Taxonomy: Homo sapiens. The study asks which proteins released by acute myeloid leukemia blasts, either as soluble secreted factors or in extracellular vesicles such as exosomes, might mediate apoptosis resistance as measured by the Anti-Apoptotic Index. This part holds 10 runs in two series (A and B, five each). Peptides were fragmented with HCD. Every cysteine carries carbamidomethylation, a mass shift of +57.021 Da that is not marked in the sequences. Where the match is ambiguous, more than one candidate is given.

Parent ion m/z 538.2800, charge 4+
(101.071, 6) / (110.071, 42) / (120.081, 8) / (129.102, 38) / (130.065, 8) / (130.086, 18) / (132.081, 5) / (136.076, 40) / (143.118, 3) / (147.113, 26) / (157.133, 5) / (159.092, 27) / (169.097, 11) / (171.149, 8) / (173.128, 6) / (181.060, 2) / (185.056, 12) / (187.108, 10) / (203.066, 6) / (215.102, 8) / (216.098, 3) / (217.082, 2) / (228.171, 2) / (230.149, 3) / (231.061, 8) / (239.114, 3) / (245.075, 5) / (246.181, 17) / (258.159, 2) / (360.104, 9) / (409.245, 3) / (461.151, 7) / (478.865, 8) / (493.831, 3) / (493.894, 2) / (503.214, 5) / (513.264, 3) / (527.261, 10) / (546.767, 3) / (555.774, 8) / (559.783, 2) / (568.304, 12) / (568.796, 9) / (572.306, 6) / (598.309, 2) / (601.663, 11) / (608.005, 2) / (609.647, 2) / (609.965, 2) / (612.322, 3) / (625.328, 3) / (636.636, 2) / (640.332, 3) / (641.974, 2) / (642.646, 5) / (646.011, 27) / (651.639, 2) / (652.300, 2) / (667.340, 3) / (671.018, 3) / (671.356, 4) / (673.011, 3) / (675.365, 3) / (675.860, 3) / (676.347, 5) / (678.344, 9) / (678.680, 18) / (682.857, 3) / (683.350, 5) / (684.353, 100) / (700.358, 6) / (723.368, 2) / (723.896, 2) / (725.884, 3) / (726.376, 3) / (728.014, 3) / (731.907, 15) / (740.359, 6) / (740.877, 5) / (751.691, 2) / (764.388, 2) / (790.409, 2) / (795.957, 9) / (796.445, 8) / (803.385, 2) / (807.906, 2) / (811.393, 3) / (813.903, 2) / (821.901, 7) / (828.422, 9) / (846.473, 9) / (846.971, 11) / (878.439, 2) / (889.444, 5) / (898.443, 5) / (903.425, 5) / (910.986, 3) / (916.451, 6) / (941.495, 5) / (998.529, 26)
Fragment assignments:
147.113 → y1
246.181 → y2
409.245 → y3
572.306 → y4
700.358 → y5
828.422 → y6
941.495 → y7
998.529 → y8
568.304 → y9^2
675.365 → y11^2
731.907 → y12^2
795.957 → y13^2
846.473 → y14^2
910.986 → y15^2
646.011 → y16^3
684.353 → y17^3
215.102 → b2
725.884 → b13^2
129.102 → y1-H2O
130.086 → y1-NH3
228.171 → y2-H2O
683.350 → y5-NH3
811.393 → y6-NH3
559.783 → y9-NH3^2
187.108 → a2
203.066 → int DD-CO
217.082 → int DE-CO
230.149 → int TK
231.061 → int DD
245.075 → int DE
360.104 → int DDE
461.151 → int DDET
101.071 → imm(Q)
110.071 → imm(H)
136.076 → imm(Y)
846.971 → y14^2 13C
Shortlist:
1) VDDETKLTLHGLQQYYVK (0.90)
Mods: none
Molecular formula: C97H152N24O31
Precursor mass error: -6.8 ppm
Backbone bonds with an ion: 16 of 17